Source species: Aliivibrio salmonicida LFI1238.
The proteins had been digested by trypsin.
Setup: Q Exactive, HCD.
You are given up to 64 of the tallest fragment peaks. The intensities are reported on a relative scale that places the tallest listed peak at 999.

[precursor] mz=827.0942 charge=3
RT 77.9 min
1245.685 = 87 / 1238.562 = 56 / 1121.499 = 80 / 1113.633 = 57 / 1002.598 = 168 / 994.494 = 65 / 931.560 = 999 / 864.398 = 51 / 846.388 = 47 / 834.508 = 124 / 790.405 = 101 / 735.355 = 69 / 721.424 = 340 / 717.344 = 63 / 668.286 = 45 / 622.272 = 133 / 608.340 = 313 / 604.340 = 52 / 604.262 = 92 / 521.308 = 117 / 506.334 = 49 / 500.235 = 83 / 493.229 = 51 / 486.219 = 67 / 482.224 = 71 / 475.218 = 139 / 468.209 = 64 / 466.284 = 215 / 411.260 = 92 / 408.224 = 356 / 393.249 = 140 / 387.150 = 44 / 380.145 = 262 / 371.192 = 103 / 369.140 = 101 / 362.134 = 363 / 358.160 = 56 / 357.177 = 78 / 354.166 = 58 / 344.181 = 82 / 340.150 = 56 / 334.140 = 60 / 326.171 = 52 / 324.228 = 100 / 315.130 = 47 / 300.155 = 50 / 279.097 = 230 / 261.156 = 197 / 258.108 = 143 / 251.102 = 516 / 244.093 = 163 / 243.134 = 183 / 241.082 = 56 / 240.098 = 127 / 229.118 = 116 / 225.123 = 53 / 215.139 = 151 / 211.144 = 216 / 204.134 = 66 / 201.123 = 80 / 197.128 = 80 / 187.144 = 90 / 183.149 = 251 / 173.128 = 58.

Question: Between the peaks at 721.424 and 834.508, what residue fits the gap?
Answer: Observed difference: 113.084. Matching residue: leucine or isoleucine (L/I). Residue mass: 113.084.

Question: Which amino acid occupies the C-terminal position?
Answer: K, that is, lysine.

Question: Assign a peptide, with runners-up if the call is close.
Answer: DYTLELEQELDQAPLLSIFGGK
Est. probability: 99%
Not ruled out: none close

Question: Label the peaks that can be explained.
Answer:
int(LS-CO)	173.128
int(PL-CO)	183.149
int(TL-CO)	187.144
int(TL-H2O)	197.128
int(LS)	201.123
y2+	204.134
int(PL)	211.144
int(TL)	215.139
int(LE-H2O)	225.123
int(LD)	229.118
int(EQ-H2O)	240.098
int(LE)	243.134
int(DQ)	244.093
a2+	251.102
int(EQ)	258.108
y3+	261.156
b2+	279.097
int(DQA)	315.130
int(PLL)	324.228
int(TLE-H2O)	326.171
int(ELD-H2O)	340.150
int(TLE)	344.181
int(LDQ)	357.177
int(ELD)	358.160
b3-H2O+	362.134
int(EQE-H2O)	369.140
int(LEQ)	371.192
b3+	380.145
int(EQE)	387.150
y4+	408.224
int(PLLS)	411.260
y9++	466.284
b4-H2O+	475.218
int(QELD)	486.219
b4+	493.229
int(ELEQ)	500.235
y5+	521.308
b5-H2O+	604.262
y6+	608.340
b5+	622.272
b6-H2O+	717.344
y7+	721.424
b6+	735.355
y8+	834.508
b7-H2O+	846.388
b7+	864.398
y9+	931.560
y10+	1002.598
y11-NH3+	1113.633
b9+	1121.499
y12+	1245.685
Probable second peptide in the scan: NAAGELEVEVGSEVDVALDAVEDGFGETQLSR, charge 4, m/z 827.15; its peaks: y5+ 604.340, y7+ 790.405, y9+ 994.494, y11+ 1238.562